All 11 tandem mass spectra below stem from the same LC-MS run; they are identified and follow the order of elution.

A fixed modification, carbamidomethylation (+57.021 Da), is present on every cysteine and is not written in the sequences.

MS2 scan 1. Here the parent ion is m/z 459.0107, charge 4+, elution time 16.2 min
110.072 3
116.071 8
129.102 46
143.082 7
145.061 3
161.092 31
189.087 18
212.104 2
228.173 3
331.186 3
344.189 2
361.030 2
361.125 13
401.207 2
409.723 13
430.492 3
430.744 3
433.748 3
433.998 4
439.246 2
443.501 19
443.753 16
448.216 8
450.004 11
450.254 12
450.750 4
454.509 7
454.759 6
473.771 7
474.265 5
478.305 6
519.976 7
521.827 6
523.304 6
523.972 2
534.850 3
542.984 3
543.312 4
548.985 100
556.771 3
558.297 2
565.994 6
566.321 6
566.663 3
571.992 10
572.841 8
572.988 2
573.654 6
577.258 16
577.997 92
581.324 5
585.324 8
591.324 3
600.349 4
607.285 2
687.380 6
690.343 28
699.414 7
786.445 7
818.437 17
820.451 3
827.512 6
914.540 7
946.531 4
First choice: TSSSRAVVVKKIETRDG
Reliability: 99%
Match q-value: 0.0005 | From protein: Keratin, type II cytoskeletal 8 (KRT8, P05787) | Protein positions: 455-471
Fragment assignments:
110.072 3 unknown
116.071 8 unknown
129.102 46 unknown
143.082 7 unknown
145.061 3 unknown
161.092 31 a2
189.087 18 b2
212.104 2 unknown
228.173 3 internal VK
331.186 3 unknown
344.189 2 unknown
361.030 2 unknown
361.125 13 unknown
401.207 2 y7-NH3 2+
409.723 13 y7 2+
430.492 3 unknown
430.744 3 unknown
433.748 3 y16 4+
433.998 4 y16 4+ isotope
439.246 2 unknown
443.501 19 unknown
443.753 16 unknown
448.216 8 y4
450.004 11 unknown
450.254 12 unknown
450.750 4 unknown
454.509 7 precursor-H2O 4+
454.759 6 precursor-NH3 4+
473.771 7 y8 2+
474.265 5 unknown
478.305 6 unknown
519.976 7 y14 3+
521.827 6 unknown
523.304 6 y9 2+
523.972 2 unknown
534.850 3 unknown
542.984 3 unknown
543.312 4 unknown
548.985 100 y15 3+
556.771 3 unknown
558.297 2 unknown
565.994 6 unknown
566.321 6 unknown
566.663 3 unknown
571.992 10 unknown
572.841 8 y10 2+
572.988 2 unknown
573.654 6 unknown
577.258 16 y5
577.997 92 y16 3+
581.324 5 unknown
585.324 8 unknown
591.324 3 unknown
600.349 4 unknown
607.285 2 unknown
687.380 6 unknown
690.343 28 y6
699.414 7 unknown
786.445 7 unknown
818.437 17 y7
820.451 3 unknown
827.512 6 unknown
914.540 7 unknown
946.531 4 y8

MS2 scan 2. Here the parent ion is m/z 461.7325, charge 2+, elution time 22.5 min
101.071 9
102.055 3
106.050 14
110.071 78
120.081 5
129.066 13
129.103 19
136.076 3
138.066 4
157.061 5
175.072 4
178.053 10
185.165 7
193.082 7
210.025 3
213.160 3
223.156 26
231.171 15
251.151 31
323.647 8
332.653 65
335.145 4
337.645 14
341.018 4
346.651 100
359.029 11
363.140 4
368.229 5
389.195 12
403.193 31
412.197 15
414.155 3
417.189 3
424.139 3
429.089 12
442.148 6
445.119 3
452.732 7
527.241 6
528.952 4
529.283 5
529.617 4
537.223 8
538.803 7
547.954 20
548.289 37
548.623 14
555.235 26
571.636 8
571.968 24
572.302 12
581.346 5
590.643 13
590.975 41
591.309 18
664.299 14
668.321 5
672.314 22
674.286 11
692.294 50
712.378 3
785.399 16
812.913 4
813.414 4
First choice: HLCGSHLV
Reliability: 99%
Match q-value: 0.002
Fragment assignments:
101.071 9 unknown
102.055 3 unknown
106.050 14 unknown
110.071 78 immonium H
120.081 5 unknown
129.066 13 unknown
129.103 19 unknown
136.076 3 unknown
138.066 4 unknown
157.061 5 unknown
175.072 4 unknown
178.053 10 unknown
185.165 7 unknown
193.082 7 unknown
210.025 3 unknown
213.160 3 y2-H2O
223.156 26 a2
231.171 15 y2
251.151 31 b2
323.647 8 unknown
332.653 65 unknown
335.145 4 unknown
337.645 14 b6-H2O 2+
341.018 4 unknown
346.651 100 b6 2+
359.029 11 unknown
363.140 4 unknown
368.229 5 y3
389.195 12 unknown
403.193 31 b7 2+
412.197 15 unknown
414.155 3 unknown
417.189 3 unknown
424.139 3 unknown
429.089 12 unknown
442.148 6 internal CGSH
445.119 3 unknown
452.732 7 precursor-H2O 2+
527.241 6 a5
528.952 4 unknown
529.283 5 unknown
529.617 4 unknown
537.223 8 b5-H2O
538.803 7 unknown
547.954 20 unknown
548.289 37 unknown
548.623 14 unknown
555.235 26 b5
571.636 8 unknown
571.968 24 unknown
572.302 12 unknown
581.346 5 unknown
590.643 13 unknown
590.975 41 unknown
591.309 18 unknown
664.299 14 a6
668.321 5 unknown
672.314 22 y6
674.286 11 b6-H2O
692.294 50 b6
712.378 3 unknown
785.399 16 y7
812.913 4 unknown
813.414 4 unknown

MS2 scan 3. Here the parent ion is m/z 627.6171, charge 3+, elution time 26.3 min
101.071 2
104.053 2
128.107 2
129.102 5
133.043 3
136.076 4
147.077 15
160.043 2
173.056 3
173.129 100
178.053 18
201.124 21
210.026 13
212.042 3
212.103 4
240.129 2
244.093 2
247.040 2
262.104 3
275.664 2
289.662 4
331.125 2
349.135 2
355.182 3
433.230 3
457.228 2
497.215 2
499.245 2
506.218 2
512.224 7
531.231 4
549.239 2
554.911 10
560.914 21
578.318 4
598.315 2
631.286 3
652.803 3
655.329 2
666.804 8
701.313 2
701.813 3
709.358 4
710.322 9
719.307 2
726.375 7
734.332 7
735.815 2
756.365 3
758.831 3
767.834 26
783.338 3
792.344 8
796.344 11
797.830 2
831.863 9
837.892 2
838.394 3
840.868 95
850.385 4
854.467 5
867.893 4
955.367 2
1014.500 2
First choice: SLPNMRVQKCSCASDGA
Reliability: 90%
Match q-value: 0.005
Fragment assignments:
101.071 2 immonium Q
104.053 2 immonium M
128.107 2 unknown
129.102 5 unknown
133.043 3 immonium C(cam)
136.076 4 unknown
147.077 15 y2
160.043 2 unknown
173.056 3 internal DG
173.129 100 a2
178.053 18 unknown
201.124 21 b2
210.026 13 unknown
212.042 3 unknown
212.103 4 internal PN
240.129 2 unknown
244.093 2 y3-H2O
247.040 2 unknown
262.104 3 y3
275.664 2 unknown
289.662 4 unknown
331.125 2 y4-H2O
349.135 2 y4
355.182 3 unknown
433.230 3 unknown
457.228 2 unknown
497.215 2 unknown
499.245 2 internal PNMR
506.218 2 unknown
512.224 7 unknown
531.231 4 unknown
549.239 2 unknown
554.911 10 unknown
560.914 21 y15 3+
578.318 4 unknown
598.315 2 internal PNMRV
631.286 3 unknown
652.803 3 unknown
655.329 2 unknown
666.804 8 unknown
701.313 2 unknown
701.813 3 unknown
709.358 4 unknown
710.322 9 unknown
719.307 2 unknown
726.375 7 internal PNMRVQ
734.332 7 unknown
735.815 2 unknown
756.365 3 unknown
758.831 3 unknown
767.834 26 unknown
783.338 3 y14-H2O 2+
792.344 8 y14 2+
796.344 11 unknown
797.830 2 unknown
831.863 9 y15-H2O 2+
837.892 2 unknown
838.394 3 unknown
840.868 95 y15 2+
850.385 4 unknown
854.467 5 unknown
867.893 4 b15 2+
955.367 2 y9
1014.500 2 unknown

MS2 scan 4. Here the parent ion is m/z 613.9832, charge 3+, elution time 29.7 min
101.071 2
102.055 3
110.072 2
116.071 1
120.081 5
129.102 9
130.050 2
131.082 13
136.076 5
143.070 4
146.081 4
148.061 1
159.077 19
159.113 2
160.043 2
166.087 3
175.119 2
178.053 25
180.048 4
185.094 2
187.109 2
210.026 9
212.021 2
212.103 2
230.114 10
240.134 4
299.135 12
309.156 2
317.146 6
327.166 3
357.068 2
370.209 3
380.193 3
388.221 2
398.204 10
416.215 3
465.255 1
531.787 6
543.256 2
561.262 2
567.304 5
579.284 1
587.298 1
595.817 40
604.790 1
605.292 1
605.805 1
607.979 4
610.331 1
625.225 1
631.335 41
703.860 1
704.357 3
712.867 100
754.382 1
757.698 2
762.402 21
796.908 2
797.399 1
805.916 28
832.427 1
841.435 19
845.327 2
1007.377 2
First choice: SAASVYAGAGGSGSRISVSR
Reliability: 90%
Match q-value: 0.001 | From protein: Keratin, type I cytoskeletal 18 (KRT18, P05783) | Protein positions: 31-50
Fragment assignments:
101.071 2 unknown
102.055 3 unknown
110.072 2 unknown
116.071 1 unknown
120.081 5 unknown
129.102 9 unknown
130.050 2 unknown
131.082 13 a2
136.076 5 immonium Y
143.070 4 unknown
146.081 4 unknown
148.061 1 unknown
159.077 19 b2
159.113 2 internal SV-CO
160.043 2 unknown
166.087 3 unknown
175.119 2 y1
178.053 25 unknown
180.048 4 unknown
185.094 2 unknown
187.109 2 internal SV
210.026 9 unknown
212.021 2 unknown
212.103 2 b3-H2O
230.114 10 b3
240.134 4 unknown
299.135 12 b4-H2O
309.156 2 unknown
317.146 6 b4
327.166 3 unknown
357.068 2 unknown
370.209 3 unknown
380.193 3 unknown
388.221 2 a5
398.204 10 b5-H2O
416.215 3 b5
465.255 1 unknown
531.787 6 y11 2+
543.256 2 unknown
561.262 2 b6-H2O
567.304 5 y12 2+
579.284 1 b6
587.298 1 y13-NH3 2+
595.817 40 y13 2+
604.790 1 unknown
605.292 1 unknown
605.805 1 unknown
607.979 4 precursor-H2O 3+
610.331 1 unknown
625.225 1 unknown
631.335 41 y14 2+
703.860 1 y15-H2O 2+
704.357 3 y15-NH3 2+
712.867 100 y15 2+
754.382 1 unknown
757.698 2 unknown
762.402 21 y16 2+
796.908 2 y17-H2O 2+
797.399 1 y17-NH3 2+
805.916 28 y17 2+
832.427 1 y18-H2O 2+
841.435 19 y18 2+
845.327 2 unknown
1007.377 2 unknown

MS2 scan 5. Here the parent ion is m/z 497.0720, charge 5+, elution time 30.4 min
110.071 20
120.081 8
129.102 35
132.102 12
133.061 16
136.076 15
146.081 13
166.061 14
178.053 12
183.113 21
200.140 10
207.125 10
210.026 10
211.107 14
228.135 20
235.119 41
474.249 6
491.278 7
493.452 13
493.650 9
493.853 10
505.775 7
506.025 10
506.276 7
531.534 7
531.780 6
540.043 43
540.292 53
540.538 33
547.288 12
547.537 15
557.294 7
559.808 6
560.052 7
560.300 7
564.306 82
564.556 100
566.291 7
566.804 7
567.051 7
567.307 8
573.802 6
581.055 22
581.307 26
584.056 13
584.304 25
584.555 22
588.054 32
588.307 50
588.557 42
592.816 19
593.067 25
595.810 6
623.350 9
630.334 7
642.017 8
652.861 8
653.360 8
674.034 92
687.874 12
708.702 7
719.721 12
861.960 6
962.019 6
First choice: LNPHPSLGYKEIRKGESRSEAL
Reliability: 90%
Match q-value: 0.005 | From protein: Chromogranin-A (CHGA, P10645) | Protein positions: 254-275
Fragment assignments:
110.071 20 immonium H
120.081 8 unknown
129.102 35 unknown
132.102 12 y1
133.061 16 unknown
136.076 15 immonium Y
146.081 13 unknown
166.061 14 unknown
178.053 12 unknown
183.113 21 unknown
200.140 10 a2
207.125 10 unknown
210.026 10 unknown
211.107 14 b2-NH3
228.135 20 b2
235.119 41 unknown
474.249 6 unknown
491.278 7 unknown
493.452 13 unknown
493.650 9 unknown
493.853 10 unknown
505.775 7 unknown
506.025 10 unknown
506.276 7 unknown
531.534 7 unknown
531.780 6 unknown
540.043 43 unknown
540.292 53 unknown
540.538 33 unknown
547.288 12 unknown
547.537 15 unknown
557.294 7 unknown
559.808 6 unknown
560.052 7 unknown
560.300 7 unknown
564.306 82 unknown
564.556 100 unknown
566.291 7 unknown
566.804 7 y10 2+
567.051 7 unknown
567.307 8 y10 2+ isotope
573.802 6 unknown
581.055 22 unknown
581.307 26 unknown
584.056 13 unknown
584.304 25 unknown
584.555 22 unknown
588.054 32 unknown
588.307 50 unknown
588.557 42 unknown
592.816 19 unknown
593.067 25 unknown
595.810 6 unknown
623.350 9 y11 2+
630.334 7 unknown
642.017 8 unknown
652.861 8 unknown
653.360 8 unknown
674.034 92 y18 3+
687.874 12 y12 2+
708.702 7 unknown
719.721 12 y19 3+
861.960 6 y15 2+
962.019 6 y17 2+

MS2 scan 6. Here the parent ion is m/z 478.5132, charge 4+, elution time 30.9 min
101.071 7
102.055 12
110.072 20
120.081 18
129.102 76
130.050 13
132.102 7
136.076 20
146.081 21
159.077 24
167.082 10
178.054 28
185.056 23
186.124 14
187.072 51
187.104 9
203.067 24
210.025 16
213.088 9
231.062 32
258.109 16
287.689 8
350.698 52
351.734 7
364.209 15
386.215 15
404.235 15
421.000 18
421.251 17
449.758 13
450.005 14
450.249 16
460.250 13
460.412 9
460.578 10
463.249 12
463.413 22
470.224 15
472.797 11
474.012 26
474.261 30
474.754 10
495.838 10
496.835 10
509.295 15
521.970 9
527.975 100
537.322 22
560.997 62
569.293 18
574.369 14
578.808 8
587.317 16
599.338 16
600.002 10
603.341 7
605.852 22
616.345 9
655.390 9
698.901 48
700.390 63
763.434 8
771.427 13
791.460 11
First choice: DDVGKSVHELEKSKRAL
Reliability: 99%
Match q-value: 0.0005 | From protein: Myosin-9 (MYH9, P35579) | Protein positions: 1514-1530
Fragment assignments:
101.071 7 unknown
102.055 12 immonium E
110.072 20 immonium H
120.081 18 unknown
129.102 76 unknown
130.050 13 unknown
132.102 7 y1
136.076 20 unknown
146.081 21 unknown
159.077 24 unknown
167.082 10 unknown
178.054 28 unknown
185.056 23 unknown
186.124 14 unknown
187.072 51 unknown
187.104 9 unknown
203.067 24 a2
210.025 16 unknown
213.088 9 unknown
231.062 32 b2
258.109 16 unknown
287.689 8 y5 2+
350.698 52 unknown
351.734 7 y6 2+
364.209 15 unknown
386.215 15 unknown
404.235 15 y10 3+
421.000 18 y15 4+
421.251 17 y15 4+ isotope
449.758 13 y16 4+
450.005 14 y16 4+ isotope
450.249 16 unknown
460.250 13 unknown
460.412 9 unknown
460.578 10 unknown
463.249 12 unknown
463.413 22 unknown
470.224 15 unknown
472.797 11 y8 2+
474.012 26 precursor-H2O 4+
474.261 30 precursor-NH3 4+
474.754 10 unknown
495.838 10 unknown
496.835 10 unknown
509.295 15 unknown
521.970 9 unknown
527.975 100 y14 3+
537.322 22 y9 2+
560.997 62 y15 3+
569.293 18 unknown
574.369 14 y5
578.808 8 unknown
587.317 16 unknown
599.338 16 y16 3+
600.002 10 unknown
603.341 7 unknown
605.852 22 y10 2+
616.345 9 unknown
655.390 9 y11 2+
698.901 48 y12 2+
700.390 63 unknown
763.434 8 unknown
771.427 13 unknown
791.460 11 y14 2+

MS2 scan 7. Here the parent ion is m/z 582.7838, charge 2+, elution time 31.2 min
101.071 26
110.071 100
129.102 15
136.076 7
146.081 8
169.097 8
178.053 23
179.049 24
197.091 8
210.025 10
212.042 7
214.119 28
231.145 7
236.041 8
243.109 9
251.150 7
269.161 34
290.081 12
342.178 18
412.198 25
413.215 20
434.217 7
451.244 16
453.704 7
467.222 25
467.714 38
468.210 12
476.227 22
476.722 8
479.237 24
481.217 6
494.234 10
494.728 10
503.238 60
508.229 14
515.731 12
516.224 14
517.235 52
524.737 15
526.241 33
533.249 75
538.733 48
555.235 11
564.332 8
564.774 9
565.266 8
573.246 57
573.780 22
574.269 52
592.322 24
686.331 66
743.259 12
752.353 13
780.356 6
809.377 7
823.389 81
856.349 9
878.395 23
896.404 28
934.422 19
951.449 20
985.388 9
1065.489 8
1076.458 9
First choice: VNQHLCGSHL
Reliability: 99%
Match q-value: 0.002
Fragment assignments:
101.071 26 immonium Q
110.071 100 immonium H
129.102 15 unknown
136.076 7 unknown
146.081 8 unknown
169.097 8 unknown
178.053 23 unknown
179.049 24 unknown
197.091 8 b2-NH3
210.025 10 unknown
212.042 7 unknown
214.119 28 b2
231.145 7 unknown
236.041 8 unknown
243.109 9 internal NQ
251.150 7 y2-H2O
269.161 34 y2
290.081 12 unknown
342.178 18 b3
412.198 25 y7 2+
413.215 20 y4
434.217 7 unknown
451.244 16 a4
453.704 7 unknown
467.222 25 y8-H2O 2+
467.714 38 y8-NH3 2+
468.210 12 unknown
476.227 22 y8 2+
476.722 8 unknown
479.237 24 b4
481.217 6 unknown
494.234 10 unknown
494.728 10 unknown
503.238 60 unknown
508.229 14 b9-H2O 2+
515.731 12 unknown
516.224 14 unknown
517.235 52 b9 2+
524.737 15 y9-NH3 2+
526.241 33 unknown
533.249 75 y9 2+
538.733 48 unknown
555.235 11 y5-H2O
564.332 8 unknown
564.774 9 unknown
565.266 8 unknown
573.246 57 y5
573.780 22 precursor-H2O 2+
574.269 52 precursor-NH3 2+
592.322 24 b5
686.331 66 y6
743.259 12 unknown
752.353 13 b6
780.356 6 unknown
809.377 7 b7
823.389 81 y7
856.349 9 unknown
878.395 23 b8-H2O
896.404 28 b8
934.422 19 y8-NH3
951.449 20 y8
985.388 9 unknown
1065.489 8 y9
1076.458 9 unknown

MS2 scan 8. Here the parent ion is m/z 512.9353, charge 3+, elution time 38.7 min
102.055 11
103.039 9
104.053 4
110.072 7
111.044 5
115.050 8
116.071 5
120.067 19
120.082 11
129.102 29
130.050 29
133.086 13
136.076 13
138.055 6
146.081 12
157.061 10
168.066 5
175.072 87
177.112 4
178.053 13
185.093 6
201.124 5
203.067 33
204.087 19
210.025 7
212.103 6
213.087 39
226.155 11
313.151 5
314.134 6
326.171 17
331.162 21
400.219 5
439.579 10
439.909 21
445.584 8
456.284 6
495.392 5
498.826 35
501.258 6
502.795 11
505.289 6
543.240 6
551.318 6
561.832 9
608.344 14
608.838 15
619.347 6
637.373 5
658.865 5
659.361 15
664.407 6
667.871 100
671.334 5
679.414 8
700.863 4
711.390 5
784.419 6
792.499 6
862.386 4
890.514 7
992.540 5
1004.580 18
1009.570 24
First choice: DSPDLPKLKPDPNT
Reliability: 99%
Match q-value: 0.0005 | From protein: Albumin (ALB, P02769) | Protein positions: 132-145
Fragment assignments:
102.055 11 y1-H2O
103.039 9 unknown
104.053 4 unknown
110.072 7 unknown
111.044 5 unknown
115.050 8 unknown
116.071 5 unknown
120.067 19 y1
120.082 11 unknown
129.102 29 unknown
130.050 29 unknown
133.086 13 unknown
136.076 13 unknown
138.055 6 unknown
146.081 12 unknown
157.061 10 unknown
168.066 5 unknown
175.072 87 a2
177.112 4 unknown
178.053 13 unknown
185.093 6 internal SP
201.124 5 unknown
203.067 33 b2
204.087 19 unknown
210.025 7 unknown
212.103 6 internal PN
213.087 39 internal PD
226.155 11 internal PK
313.151 5 y3-H2O
314.134 6 y3-NH3
326.171 17 internal PDL
331.162 21 y3
400.219 5 unknown
439.579 10 unknown
439.909 21 unknown
445.584 8 y12 3+
456.284 6 unknown
495.392 5 unknown
498.826 35 unknown
501.258 6 unknown
502.795 11 unknown
505.289 6 y9 2+
543.240 6 y5
551.318 6 internal PDLPK
561.832 9 y10 2+
608.344 14 unknown
608.838 15 unknown
619.347 6 y11 2+
637.373 5 unknown
658.865 5 y12-H2O 2+
659.361 15 y12-NH3 2+
664.407 6 internal PDLPKL
667.871 100 y12 2+
671.334 5 y6
679.414 8 internal PKLKPD
700.863 4 b13-NH3 2+
711.390 5 y13 2+
784.419 6 y7
792.499 6 unknown
862.386 4 unknown
890.514 7 unknown
992.540 5 y9-NH3
1004.580 18 unknown
1009.570 24 y9

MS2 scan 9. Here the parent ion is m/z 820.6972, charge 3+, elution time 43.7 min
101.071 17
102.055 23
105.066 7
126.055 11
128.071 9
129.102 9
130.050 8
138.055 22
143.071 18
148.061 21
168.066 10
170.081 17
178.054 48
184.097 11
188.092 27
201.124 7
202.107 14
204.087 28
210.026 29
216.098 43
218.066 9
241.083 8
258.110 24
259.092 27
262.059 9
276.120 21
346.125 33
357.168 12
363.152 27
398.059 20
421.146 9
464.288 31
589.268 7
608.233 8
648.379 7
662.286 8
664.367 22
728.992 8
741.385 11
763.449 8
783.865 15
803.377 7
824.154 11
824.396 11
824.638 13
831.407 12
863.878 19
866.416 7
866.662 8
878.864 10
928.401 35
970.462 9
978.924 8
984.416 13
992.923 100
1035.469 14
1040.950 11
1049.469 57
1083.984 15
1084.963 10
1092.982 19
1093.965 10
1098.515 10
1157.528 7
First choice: LDICSKNPCHNGGLCEEISQE
Reliability: 90%
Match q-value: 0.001 | From protein: Lactadherin (MFGE8, Q08431) | Protein positions: 24-44
Fragment assignments:
101.071 17 immonium Q
102.055 23 immonium E
105.066 7 unknown
126.055 11 unknown
128.071 9 unknown
129.102 9 unknown
130.050 8 y1-H2O
138.055 22 unknown
143.071 18 unknown
148.061 21 y1
168.066 10 unknown
170.081 17 unknown
178.054 48 unknown
184.097 11 unknown
188.092 27 unknown
201.124 7 a2
202.107 14 unknown
204.087 28 unknown
210.026 29 unknown
216.098 43 internal SQ
218.066 9 unknown
241.083 8 unknown
258.110 24 y2-H2O
259.092 27 y2-NH3
262.059 9 unknown
276.120 21 y2
346.125 33 y3-NH3
357.168 12 unknown
363.152 27 y3
398.059 20 unknown
421.146 9 unknown
464.288 31 unknown
589.268 7 b5
608.233 8 unknown
648.379 7 unknown
662.286 8 unknown
664.367 22 unknown
728.992 8 unknown
741.385 11 unknown
763.449 8 unknown
783.865 15 b14 2+
803.377 7 unknown
824.154 11 unknown
824.396 11 unknown
824.638 13 unknown
831.407 12 b7
863.878 19 b15 2+
866.416 7 unknown
866.662 8 unknown
878.864 10 unknown
928.401 35 b16 2+
970.462 9 unknown
978.924 8 unknown
984.416 13 b17-NH3 2+
992.923 100 b17 2+
1035.469 14 unknown
1040.950 11 b18-NH3 2+
1049.469 57 b18 2+
1083.984 15 b19-H2O 2+
1084.963 10 unknown
1092.982 19 b19 2+
1093.965 10 unknown
1098.515 10 unknown
1157.528 7 unknown

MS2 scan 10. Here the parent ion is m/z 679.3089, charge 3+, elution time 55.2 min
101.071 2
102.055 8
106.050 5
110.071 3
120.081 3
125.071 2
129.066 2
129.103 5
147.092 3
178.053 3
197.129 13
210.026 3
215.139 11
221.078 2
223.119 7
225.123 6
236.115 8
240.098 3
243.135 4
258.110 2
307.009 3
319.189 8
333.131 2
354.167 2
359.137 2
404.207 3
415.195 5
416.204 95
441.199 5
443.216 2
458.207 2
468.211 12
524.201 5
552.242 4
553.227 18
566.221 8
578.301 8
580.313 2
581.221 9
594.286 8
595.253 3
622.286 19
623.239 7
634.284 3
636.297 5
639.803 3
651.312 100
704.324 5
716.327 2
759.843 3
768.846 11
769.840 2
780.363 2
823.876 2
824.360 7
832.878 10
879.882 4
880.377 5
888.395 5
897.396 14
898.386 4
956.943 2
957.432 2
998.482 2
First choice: ELEQEEERLSKEWEDS
Reliability: 99%
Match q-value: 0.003 | From protein: Chromogranin-A (CHGA, P10645) | Protein positions: 324-339
Fragment assignments:
101.071 2 immonium Q
102.055 8 a1
106.050 5 y1
110.071 3 unknown
120.081 3 unknown
125.071 2 unknown
129.066 2 unknown
129.103 5 unknown
147.092 3 unknown
178.053 3 unknown
197.129 13 unknown
210.026 3 unknown
215.139 11 a2
221.078 2 y2
223.119 7 unknown
225.123 6 b2-H2O
236.115 8 unknown
240.098 3 unknown
243.135 4 b2
258.110 2 unknown
307.009 3 unknown
319.189 8 unknown
333.131 2 unknown
354.167 2 b3-H2O
359.137 2 unknown
404.207 3 unknown
415.195 5 internal EER
416.204 95 unknown
441.199 5 unknown
443.216 2 unknown
458.207 2 unknown
468.211 12 unknown
524.201 5 unknown
552.242 4 unknown
553.227 18 unknown
566.221 8 unknown
578.301 8 unknown
580.313 2 unknown
581.221 9 unknown
594.286 8 unknown
595.253 3 unknown
622.286 19 unknown
623.239 7 unknown
634.284 3 unknown
636.297 5 y15 3+
639.803 3 y10 2+
651.312 100 unknown
704.324 5 y11 2+
716.327 2 unknown
759.843 3 y12-H2O 2+
768.846 11 y12 2+
769.840 2 unknown
780.363 2 unknown
823.876 2 y13-H2O 2+
824.360 7 y13-NH3 2+
832.878 10 y13 2+
879.882 4 unknown
880.377 5 y7
888.395 5 y14-H2O 2+
897.396 14 y14 2+
898.386 4 unknown
956.943 2 unknown
957.432 2 b15-NH3 2+
998.482 2 unknown

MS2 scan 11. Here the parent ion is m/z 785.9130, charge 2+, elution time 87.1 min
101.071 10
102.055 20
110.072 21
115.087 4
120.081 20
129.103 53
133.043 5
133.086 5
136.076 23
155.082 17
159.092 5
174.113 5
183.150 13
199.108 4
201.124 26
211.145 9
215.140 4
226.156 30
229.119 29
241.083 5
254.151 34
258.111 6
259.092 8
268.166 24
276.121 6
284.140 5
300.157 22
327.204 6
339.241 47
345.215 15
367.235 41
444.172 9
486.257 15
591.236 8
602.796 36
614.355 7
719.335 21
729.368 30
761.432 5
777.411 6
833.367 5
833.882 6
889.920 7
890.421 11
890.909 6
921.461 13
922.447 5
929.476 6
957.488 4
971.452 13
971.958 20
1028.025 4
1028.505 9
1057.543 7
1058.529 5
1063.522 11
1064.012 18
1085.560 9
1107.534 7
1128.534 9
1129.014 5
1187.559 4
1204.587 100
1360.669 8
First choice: IPGVPWCFKPLQE
Reliability: 99%
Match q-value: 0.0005 | From protein: Trefoil factor 3 (TFF3, Q07654) | Protein positions: 63-75
Fragment assignments:
101.071 10 immonium Q
102.055 20 immonium E
110.072 21 unknown
115.087 4 unknown
120.081 20 immonium F
129.103 53 unknown
133.043 5 immonium C(cam)
133.086 5 unknown
136.076 23 unknown
155.082 17 unknown
159.092 5 immonium W
174.113 5 unknown
183.150 13 a2
199.108 4 unknown
201.124 26 unknown
211.145 9 b2
215.140 4 unknown
226.156 30 unknown
229.119 29 unknown
241.083 5 unknown
254.151 34 internal PGV
258.111 6 y2-H2O
259.092 8 y2-NH3
268.166 24 b3
276.121 6 y2
284.140 5 unknown
300.157 22 unknown
327.204 6 unknown
339.241 47 a4
345.215 15 unknown
367.235 41 b4
444.172 9 internal PWC
486.257 15 y4
591.236 8 unknown
602.796 36 y9 2+
614.355 7 y5
719.335 21 internal PWCFK
729.368 30 y12 2+
761.432 5 unknown
777.411 6 unknown
833.367 5 unknown
833.882 6 unknown
889.920 7 unknown
890.421 11 unknown
890.909 6 unknown
921.461 13 y7
922.447 5 unknown
929.476 6 unknown
957.488 4 unknown
971.452 13 unknown
971.958 20 unknown
1028.025 4 unknown
1028.505 9 unknown
1057.543 7 unknown
1058.529 5 unknown
1063.522 11 unknown
1064.012 18 unknown
1085.560 9 b9
1107.534 7 y8
1128.534 9 unknown
1129.014 5 unknown
1187.559 4 y9-NH3
1204.587 100 y9
1360.669 8 y11

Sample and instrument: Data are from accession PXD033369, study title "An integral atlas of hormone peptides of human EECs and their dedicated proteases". The biological source of the sample is Homo sapiens. Lysates: urea lysis, methanol/chloroform peptide extraction; supernatants acidified. Reduction/alkylation, Oasis HLB SPE. Nano-LC C18 (Poroshell 50 cm), 95 min gradient, Orbitrap Exploris 480 DDA, stepped HCD. Conditions of this sample: genotype: wild type. The experiment did not involve protease digestion of the sample. Tandem mass spectra were obtained on Orbitrap Exploris 480.